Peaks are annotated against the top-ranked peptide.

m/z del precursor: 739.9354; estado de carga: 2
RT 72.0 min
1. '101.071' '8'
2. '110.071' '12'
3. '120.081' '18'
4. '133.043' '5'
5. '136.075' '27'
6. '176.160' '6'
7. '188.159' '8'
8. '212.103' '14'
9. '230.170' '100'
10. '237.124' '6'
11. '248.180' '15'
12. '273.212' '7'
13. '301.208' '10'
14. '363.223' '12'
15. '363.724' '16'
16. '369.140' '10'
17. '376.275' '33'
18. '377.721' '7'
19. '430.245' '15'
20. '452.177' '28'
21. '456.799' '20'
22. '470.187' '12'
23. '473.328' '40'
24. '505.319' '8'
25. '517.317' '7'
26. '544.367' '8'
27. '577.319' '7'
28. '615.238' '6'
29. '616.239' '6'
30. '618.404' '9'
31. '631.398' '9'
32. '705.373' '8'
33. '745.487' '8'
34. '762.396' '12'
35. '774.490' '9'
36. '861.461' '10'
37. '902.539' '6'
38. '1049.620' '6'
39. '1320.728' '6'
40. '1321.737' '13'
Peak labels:
376.275 y1
505.319 y2
618.404 y3
774.490 y5
902.539 y6
1049.620 y7
301.208 b1
430.245 b2
577.319 b3
705.373 b4
762.396 b5
861.461 b6
273.212 a1
101.071 Imm-Q
120.081 Imm-F
230.170 tag ion
First choice: (+229.16)-AEFQGVLEK(+229.16) (0.99)
Modified residues: a TMT 6/10/11-plex tag on the N-terminus and a TMT 6/10/11-plex tag on K9 | Formula: C62[13C]8H113N13[15N]2O19 | Calculated mass: 1477.8546 Da | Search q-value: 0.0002 | Precursor neutral mass: 1477.856 Da

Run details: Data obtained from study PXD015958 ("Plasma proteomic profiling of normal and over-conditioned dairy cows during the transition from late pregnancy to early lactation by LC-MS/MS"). The sample is from Bos taurus. Recorded for this sample: strain: Holstein; material: blood plasma. Digested with trypsin. Acquisition instrument: Q Exactive Plus.